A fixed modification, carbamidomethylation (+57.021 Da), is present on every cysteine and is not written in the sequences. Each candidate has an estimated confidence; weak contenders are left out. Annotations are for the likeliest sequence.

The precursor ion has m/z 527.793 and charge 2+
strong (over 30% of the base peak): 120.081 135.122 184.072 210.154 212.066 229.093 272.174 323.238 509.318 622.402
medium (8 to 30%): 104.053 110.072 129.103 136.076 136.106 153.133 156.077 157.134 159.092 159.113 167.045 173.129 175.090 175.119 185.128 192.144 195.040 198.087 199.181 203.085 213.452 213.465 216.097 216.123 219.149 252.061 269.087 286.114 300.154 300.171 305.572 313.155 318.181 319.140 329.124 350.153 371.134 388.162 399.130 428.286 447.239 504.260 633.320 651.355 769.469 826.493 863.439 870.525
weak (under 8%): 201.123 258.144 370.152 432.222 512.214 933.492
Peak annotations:
imm F	120.08
y1-H2O	135.12
y1-NH3	136.11
y1	153.13
imm W	159.09
y2-H2O	192.14
y2	210.15
b2-NH3	212.07
b2	229.09
b3-NH3	269.09
int IW-CO	272.17
b3	286.11
int IW	300.17
int GFI	318.18
int NGF	319.14
y3	323.24
int NGFI	432.22
int FIW	447.24
int GFIW	504.26
y4	509.32
y5	622.40
y6	769.47
y7	826.49
Leading candidate: NNGFIWIGK(+6.02) (0.99)
Mods: a heavy SILAC label on K9
Calculated monoisotopic mass: 1053.5703 Da
Matched intensity: 58%
Bonds covered: 7 of 8
Protein match: Scinderin (Scin, Q60604)
Position in protein: 548-556
Measured neutral mass: 1053.571 Da

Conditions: The sample derives from Mus musculus. Sample details: treatment: pulsed SILAC heavy lysine diet. Digested with trypsin. Fragmentation was carried out by HCD.